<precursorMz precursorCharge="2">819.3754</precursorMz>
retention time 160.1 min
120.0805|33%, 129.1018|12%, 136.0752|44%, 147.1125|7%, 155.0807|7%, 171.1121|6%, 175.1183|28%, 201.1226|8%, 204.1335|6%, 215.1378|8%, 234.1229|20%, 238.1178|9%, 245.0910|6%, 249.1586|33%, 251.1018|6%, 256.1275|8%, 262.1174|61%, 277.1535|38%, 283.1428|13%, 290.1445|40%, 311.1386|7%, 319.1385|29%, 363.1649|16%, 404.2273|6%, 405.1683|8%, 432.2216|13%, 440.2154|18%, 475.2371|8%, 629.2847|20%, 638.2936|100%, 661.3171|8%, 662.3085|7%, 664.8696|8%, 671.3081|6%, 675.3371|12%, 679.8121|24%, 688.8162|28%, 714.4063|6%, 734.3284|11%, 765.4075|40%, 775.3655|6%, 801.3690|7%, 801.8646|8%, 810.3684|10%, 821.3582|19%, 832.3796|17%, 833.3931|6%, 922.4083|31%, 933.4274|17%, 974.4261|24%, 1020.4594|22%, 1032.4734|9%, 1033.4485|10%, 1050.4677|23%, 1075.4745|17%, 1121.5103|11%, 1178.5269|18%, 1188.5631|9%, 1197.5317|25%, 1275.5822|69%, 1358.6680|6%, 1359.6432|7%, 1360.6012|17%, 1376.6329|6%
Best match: FNTPGTSTGNWNWR, 99%
Mods: none
Calculated monoisotopic mass: 1636.7383 Da
Mass error: -1.2 ppm
Matched intensity: 48%
Backbone bonds with an ion: 11 of 13
Order not shown by the fragments: F1-N2, N12-W13
Fragment ions: 120.0805 is immonium F | 155.0807 is internal-PG | 175.1183 is y1 | 234.1229 is a2 | 238.1178 is internal-TPG-H2O | 245.0910 is b2-NH3 | 256.1275 is internal-TPG | 262.1174 is b2 | 363.1649 is b3 | 475.2371 is y3 | 629.2847 is y11-H2O(2+) | 638.2936 is y11(2+) | 661.3171 is y4 | 679.8121 is y12-H2O(2+) | 688.8162 is y12(2+) | 775.3655 is y5 | 810.3684 is parent-H2O(2+) | 832.3796 is y6 | 933.4274 is y7 | 1020.4594 is y8 | 1121.5103 is y9 | 1178.5269 is y10 | 1275.5822 is y11 | 1376.6329 is y12

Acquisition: The sample: organism: Synechococcus; treatment: cyanophage infection. Proteolytic enzyme: trypsin. Fragmentation: HCD; instrument: Q Exactive.